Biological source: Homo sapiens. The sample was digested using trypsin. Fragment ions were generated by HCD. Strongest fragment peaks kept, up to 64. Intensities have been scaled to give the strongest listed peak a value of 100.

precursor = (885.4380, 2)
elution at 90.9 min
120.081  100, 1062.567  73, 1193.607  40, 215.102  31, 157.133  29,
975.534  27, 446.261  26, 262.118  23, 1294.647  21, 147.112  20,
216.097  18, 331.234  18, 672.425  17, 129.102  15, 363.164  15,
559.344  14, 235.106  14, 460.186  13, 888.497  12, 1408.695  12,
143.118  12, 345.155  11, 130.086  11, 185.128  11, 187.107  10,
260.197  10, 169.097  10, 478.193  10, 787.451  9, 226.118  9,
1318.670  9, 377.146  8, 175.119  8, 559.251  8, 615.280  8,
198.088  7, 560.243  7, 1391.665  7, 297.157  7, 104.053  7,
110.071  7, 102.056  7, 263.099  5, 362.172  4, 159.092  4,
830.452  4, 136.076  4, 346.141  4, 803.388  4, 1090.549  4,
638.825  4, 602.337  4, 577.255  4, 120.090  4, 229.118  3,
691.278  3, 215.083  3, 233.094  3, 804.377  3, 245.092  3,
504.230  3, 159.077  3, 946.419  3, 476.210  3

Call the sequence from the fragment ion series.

Neutral mass 1768.861 Da (precursor m/z 885.4380, 2+).

y series, read from the C-terminus, starting from water plus a proton (19.018):
y1 147.112: +128.094 = K
y2 260.197: +113.085 = L/I
y3 331.234: +71.037 = A
y4 446.261: +115.027 = a mass that would fit D
y5 559.344: +113.083 = L/I
y6 672.425: +113.081 = L/I
y7 787.451: +115.026 = D
y8 888.497: +101.046 = T
y9 975.534: +87.037 = S
y10 1062.567: +87.033 = S
y11 1193.607: +131.040 = M
y12 1294.647: +101.040 = T
y13 1408.695: +114.048 = N
Subtracting the last y ion from MH+: 361.17 = a gap (residues unknown)

Series: b; read from: N-terminus; start: a proton (1.007):
b2 215.102: +214.095 = a gap that may be D + V (this step gives no order)
b3 362.172: +147.070 = F
b4 476.210: +114.038 = N
b5 577.255: +101.045 = T

Sequence with mass gaps: [gap 214.095]FNTMSSTDLL[gap 115.027]ALK. L = Leu or Ile.

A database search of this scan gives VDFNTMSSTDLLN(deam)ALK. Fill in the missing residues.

- VD: calculated 214.095, observed 214.095
- N(deam): calculated 115.027, observed 115.027
Its calculated mass is 1768.855 Da, and the precursor gives 1768.861.

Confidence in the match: 0.99
Ion assignments: M immonium (104.053), F immonium (120.081), y1-H2O (129.102), y1-NH3 (130.086), y1 (147.112), int. AL-CO (157.133), int. AL (185.128), a2 (187.107), int. NT-H2O (198.088), int. TM-H2O (215.083), b2 (215.102), int. NT (216.097), int. DL (229.118), int. TM (233.094), y2 (260.197), int. FN (262.118), y3 (331.234), int. FNT-H2O (345.155), b3 (362.172), int. FNT (363.164), int. DFN (377.146), y4 (446.261), b4 (476.210), int. DFNT (478.193), b5-H2O (559.251), y5 (559.344), b5-NH3 (560.243), b5 (577.255), y12-H2O²⁺ (638.825), y6 (672.425), b6-NH3 (691.278), y7 (787.451), y8 (888.497), y9 (975.534), y10 (1062.567), y11 (1193.607), y12 (1294.647), y13-NH3 (1391.665), y13 (1408.695)